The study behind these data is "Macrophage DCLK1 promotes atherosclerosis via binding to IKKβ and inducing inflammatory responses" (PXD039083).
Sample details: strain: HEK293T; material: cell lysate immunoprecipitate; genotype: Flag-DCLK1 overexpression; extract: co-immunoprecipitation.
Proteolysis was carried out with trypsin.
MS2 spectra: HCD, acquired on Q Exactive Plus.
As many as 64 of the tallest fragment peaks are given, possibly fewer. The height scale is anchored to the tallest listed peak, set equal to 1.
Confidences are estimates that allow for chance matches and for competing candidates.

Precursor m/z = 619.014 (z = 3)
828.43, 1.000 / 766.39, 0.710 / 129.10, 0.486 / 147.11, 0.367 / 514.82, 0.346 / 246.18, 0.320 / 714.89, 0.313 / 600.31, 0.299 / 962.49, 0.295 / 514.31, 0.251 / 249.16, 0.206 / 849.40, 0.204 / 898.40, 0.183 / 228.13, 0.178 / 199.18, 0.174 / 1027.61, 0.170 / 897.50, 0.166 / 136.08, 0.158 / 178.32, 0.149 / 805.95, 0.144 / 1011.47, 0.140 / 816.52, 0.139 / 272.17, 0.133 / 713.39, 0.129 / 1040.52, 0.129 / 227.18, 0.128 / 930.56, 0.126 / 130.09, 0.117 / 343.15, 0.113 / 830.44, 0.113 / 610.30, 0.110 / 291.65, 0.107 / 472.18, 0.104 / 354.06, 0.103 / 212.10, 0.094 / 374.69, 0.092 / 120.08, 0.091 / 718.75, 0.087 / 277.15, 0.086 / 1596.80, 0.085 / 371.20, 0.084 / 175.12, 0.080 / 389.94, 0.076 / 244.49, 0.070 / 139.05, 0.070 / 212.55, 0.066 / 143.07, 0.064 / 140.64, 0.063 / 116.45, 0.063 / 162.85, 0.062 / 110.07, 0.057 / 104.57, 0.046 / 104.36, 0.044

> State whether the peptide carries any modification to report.
No modification to report.

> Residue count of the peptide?
Residues: 16.

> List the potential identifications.
  RDVTQLDPNKSLLEVK (confidence 0.99)

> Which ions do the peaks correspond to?
129.10 is y1-H2O | 130.09 is y1-NH3 | 147.11 is y1 | 246.18 is y2 | 291.65 is b5-H2O^2+ | 371.20 is b3 | 514.31 is y9^2+ | 600.31 is b5 | 713.39 is b6 | 816.52 is y7 | 828.43 is b7 | 930.56 is y8 | 1027.61 is y9

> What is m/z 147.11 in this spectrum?
m/z 147.11 = y1; the last residue (K), charge 1+.

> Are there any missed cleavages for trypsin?
2, namely after R1 and K10.

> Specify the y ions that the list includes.
y1, y2, y7, y8 and y9.